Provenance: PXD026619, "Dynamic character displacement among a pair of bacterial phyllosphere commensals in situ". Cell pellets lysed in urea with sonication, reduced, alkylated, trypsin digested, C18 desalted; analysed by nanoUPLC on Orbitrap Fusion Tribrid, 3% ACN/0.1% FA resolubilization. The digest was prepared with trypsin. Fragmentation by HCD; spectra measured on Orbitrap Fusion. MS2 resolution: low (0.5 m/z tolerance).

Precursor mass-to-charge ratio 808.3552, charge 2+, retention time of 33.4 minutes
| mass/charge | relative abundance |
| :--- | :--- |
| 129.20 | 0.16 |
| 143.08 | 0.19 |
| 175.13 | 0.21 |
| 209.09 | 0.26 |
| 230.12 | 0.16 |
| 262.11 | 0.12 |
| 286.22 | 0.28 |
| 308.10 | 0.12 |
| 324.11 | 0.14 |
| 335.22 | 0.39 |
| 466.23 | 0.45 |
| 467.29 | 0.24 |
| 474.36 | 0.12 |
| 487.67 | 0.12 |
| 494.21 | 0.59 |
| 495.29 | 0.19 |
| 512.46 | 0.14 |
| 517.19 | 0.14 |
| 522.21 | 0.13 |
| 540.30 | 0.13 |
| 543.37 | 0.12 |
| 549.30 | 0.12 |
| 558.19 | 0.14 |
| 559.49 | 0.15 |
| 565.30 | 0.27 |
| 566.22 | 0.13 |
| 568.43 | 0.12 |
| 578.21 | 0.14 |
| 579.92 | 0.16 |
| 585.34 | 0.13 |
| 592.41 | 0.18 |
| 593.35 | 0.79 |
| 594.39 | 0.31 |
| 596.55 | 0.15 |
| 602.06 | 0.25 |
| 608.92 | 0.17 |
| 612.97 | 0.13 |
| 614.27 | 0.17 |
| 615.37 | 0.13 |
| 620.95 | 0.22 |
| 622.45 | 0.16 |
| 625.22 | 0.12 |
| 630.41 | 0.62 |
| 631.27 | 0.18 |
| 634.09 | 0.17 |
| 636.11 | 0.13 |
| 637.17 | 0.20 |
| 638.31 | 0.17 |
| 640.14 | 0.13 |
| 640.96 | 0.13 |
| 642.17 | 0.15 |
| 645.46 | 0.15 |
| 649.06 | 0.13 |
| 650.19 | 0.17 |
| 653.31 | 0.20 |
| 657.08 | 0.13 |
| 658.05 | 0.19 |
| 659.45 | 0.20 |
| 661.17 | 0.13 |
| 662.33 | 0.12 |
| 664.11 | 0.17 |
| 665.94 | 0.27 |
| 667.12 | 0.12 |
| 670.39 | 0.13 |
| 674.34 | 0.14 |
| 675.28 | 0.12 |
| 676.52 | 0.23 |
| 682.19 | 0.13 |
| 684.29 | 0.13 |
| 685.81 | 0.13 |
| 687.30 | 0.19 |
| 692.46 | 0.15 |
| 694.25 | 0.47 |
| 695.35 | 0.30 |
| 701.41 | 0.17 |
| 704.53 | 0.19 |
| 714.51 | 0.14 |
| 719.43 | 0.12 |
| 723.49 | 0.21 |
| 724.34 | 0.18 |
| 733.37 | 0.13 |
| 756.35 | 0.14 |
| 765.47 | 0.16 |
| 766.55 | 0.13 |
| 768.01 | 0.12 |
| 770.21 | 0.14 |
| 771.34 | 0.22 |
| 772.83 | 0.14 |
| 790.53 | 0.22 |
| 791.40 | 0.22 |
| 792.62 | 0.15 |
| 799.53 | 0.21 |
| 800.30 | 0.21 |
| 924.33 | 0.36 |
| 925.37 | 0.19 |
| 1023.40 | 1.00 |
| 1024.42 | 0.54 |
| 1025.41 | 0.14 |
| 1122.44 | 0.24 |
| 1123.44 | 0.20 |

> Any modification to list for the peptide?
Yes, the following: carbamidomethylation on C13.

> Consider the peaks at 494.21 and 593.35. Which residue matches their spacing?
It works out to 99.14, which fits valine (V) (residue mass 99.07).

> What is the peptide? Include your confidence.
GIDAHVVDDTEEC[Carbamidomethyl]R
Certainty: 99%
Also possible: none

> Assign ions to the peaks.
175.13 = y1, 335.22 = y2, 694.25 = y5, 924.33 = y7, 1023.40 = y8, 1122.44 = y9, 630.41 = y10^2+, 665.94 = y11^2+, 723.49 = y12^2+, 286.22 = b3, 494.21 = b5, 593.35 = b6, 692.46 = b7, 674.34 = b7-H2O, 143.08 = a2, 466.23 = a5, 565.30 = a6, 799.53 = precursor-H2O^2+, 495.29 = b5 isotope, 594.39 = b6 isotope, 925.37 = y7 isotope, 1024.42 = y8 isotope, 1123.44 = y9 isotope